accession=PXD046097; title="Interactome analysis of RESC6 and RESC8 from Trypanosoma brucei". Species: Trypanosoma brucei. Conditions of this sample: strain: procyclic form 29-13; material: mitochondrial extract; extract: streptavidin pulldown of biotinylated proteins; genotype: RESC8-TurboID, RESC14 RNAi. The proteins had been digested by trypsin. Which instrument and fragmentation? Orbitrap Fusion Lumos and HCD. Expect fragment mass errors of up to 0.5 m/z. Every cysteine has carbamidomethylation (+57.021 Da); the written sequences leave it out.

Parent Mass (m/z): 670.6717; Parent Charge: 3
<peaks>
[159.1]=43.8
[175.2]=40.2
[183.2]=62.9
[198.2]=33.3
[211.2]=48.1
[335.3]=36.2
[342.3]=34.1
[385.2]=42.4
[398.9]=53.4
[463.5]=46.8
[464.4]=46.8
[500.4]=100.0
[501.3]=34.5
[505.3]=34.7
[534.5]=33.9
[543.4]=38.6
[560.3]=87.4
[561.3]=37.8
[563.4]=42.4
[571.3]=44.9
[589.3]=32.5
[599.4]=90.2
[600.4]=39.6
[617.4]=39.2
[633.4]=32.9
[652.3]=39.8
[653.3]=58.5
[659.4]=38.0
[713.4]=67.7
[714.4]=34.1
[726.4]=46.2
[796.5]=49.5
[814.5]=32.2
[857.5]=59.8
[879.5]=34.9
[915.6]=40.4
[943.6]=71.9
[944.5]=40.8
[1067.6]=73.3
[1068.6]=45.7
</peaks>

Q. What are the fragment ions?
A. y3 +TSK = 335.3 | y4 +E = 464.4 | y5 +V = 563.4 | y6 +Y = 726.4 | y7 +M = 857.5 | y9 +PL = 1067.6 | y9^2 = 534.5 | b3 +RLD = 385.2 | b4 +D = 500.4 | b5 +V = 599.4 | b6 +N = 713.4 | b7 +T = 814.5 | b8 +E = 943.6 | b7-H2O = 796.5 | b4 M+1 = 501.3 | b5 M+1 = 600.4 | b6 M+1 = 714.4 | b8 M+1 = 944.5 | y9 M+1 = 1068.6

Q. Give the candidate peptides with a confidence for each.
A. RLDDVNTEPLMYVETSK
Assignment confidence: very high

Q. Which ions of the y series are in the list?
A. y3, y4, y5, y6, y7 and y9.

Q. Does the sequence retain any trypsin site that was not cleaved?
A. n = 1; after R1.